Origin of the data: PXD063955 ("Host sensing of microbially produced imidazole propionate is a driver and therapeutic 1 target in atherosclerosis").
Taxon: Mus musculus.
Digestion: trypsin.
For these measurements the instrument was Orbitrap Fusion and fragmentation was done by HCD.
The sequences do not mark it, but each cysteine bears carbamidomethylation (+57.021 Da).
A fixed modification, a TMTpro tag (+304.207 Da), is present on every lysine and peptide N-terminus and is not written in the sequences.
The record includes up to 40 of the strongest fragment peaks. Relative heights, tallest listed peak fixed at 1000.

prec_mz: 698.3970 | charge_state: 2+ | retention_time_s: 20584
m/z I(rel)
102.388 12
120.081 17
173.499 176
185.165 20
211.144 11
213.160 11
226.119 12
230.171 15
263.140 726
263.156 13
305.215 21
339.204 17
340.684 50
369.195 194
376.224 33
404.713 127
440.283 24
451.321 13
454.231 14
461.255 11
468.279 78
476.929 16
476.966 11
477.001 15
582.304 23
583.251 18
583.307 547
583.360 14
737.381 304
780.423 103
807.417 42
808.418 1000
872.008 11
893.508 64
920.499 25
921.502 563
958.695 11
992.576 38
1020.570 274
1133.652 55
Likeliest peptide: YDPGALVIPF (99%)
Molecular formula: C62[13C]7H103N11[15N]2O17
Theoretical neutral mass: 1394.7770 Da
Precursor mass error: +1.7 ppm
Bonds covered: 7 of 9
Taxon: Mus musculus
Order not shown by the fragments: P3-G4, P9-F10
Identified fragments:
120.081 → F immonium
185.165 → internal-LV-CO
211.144 → internal-IP
213.160 → internal-LV
226.119 → internal-PGA
263.140 → y(2)
305.215 → cleaved tag
339.204 → internal-PGAL
376.224 → y(3)
440.283 → a(1)
468.279 → b(1)
583.307 → b(2)
737.381 → b(4)
780.423 → a(5)
808.418 → b(5)
893.508 → a(6)
921.502 → b(6)
992.576 → a(7)
1020.570 → b(7)
1133.652 → b(8)